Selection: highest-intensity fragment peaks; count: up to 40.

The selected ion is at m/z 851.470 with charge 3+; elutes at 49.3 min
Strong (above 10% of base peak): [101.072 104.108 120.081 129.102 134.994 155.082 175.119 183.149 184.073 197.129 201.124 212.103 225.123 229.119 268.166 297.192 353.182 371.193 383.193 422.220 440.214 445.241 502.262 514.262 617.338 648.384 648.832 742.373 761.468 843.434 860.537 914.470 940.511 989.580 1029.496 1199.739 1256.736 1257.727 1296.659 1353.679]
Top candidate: IGLVHQLVEPLGPGLDAPENNTLR (good, 90%)
Modified residues: none
Formula: C113H186N32O35
Share of listed intensity explained: 67%
Neutral mass: 2551.388 Da
Order not shown by the fragments: I1-Q6, P10-L11, P13-L15, P18-E19, N20-L23
Explained peaks:
ion	m/z
y1 +R	175.119
y5	617.338
y7 +PE	843.434
y7(2+)	422.220
y8 +A	914.470
y9 +D	1029.496
y12 +PGL	1296.659
y12(2+)	648.832
y13 +G	1353.679
b6	648.384
b7 +L	761.468
b8 +V	860.537
b9 +E	989.580
b12 +PLG	1256.736
internal GP	155.082
internal VE-CO	201.124
internal GPG	212.103
internal VE	229.119
internal PLG	268.166
internal PGLD	383.193
immonium Q	101.072

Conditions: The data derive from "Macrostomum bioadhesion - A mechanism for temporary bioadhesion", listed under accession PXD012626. Organism(s): Macrostomum lignano. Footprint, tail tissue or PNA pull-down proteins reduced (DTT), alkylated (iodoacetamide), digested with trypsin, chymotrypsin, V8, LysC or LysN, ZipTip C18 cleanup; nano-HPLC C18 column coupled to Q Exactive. Conditions of this sample: strain: DV1. Proteins were subjected to digestion with trypsin. Data were collected with HCD fragmentation on Q Exactive.